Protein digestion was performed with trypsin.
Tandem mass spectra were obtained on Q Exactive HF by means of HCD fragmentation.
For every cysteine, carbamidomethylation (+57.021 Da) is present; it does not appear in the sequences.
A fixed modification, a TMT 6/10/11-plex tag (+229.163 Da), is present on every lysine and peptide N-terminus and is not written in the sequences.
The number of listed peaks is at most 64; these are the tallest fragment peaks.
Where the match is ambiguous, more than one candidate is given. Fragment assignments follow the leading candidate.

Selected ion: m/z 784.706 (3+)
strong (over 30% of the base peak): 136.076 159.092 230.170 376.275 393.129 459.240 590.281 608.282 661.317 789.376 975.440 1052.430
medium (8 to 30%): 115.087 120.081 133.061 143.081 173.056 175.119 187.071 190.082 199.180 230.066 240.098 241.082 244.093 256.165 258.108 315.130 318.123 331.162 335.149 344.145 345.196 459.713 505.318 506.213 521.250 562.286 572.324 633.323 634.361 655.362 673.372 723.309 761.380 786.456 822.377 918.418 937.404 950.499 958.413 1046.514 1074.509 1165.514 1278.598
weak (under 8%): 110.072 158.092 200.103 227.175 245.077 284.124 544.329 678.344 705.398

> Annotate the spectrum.
175.119  y1 +R
335.149  y2 +C
521.250  y4 +SV
608.282  y5 +S
723.309  y6 +D
822.377  y7 +V
937.404  y8 +D
1052.430  y9 +D
1165.514  y10 +L
1278.598  y11 +I
345.196  b1 +D
459.240  b2 +N
590.281  b3 +M
661.317  b4 +A
789.376  b5 +Q
918.418  b6 +E
975.440  b7 +G
1074.509  b8 +V
158.092  y1-NH3
318.123  y2-NH3
958.413  b7-NH3
562.286  a3
633.323  a4
761.380  a5
1046.514  a8
187.071  int EG
199.180  int IL-CO
200.103  int AQ
227.175  int IL
240.098  int QE-H2O
258.108  int QE
315.130  int QEG
344.145  int LDD
230.170  tag ion

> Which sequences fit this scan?
DNMAQEGVILDDVDSSVCR
Est. probability: 0.99

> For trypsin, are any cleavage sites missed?
Zero missed sites.

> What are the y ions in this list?
y1, y2, y4, y5, y6, y7, y8, y9, y10 and y11.

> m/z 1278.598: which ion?
The signal at m/z 1278.598 is annotated y11: the last 11 residues (ILDDVDSSVCR), charge 1+.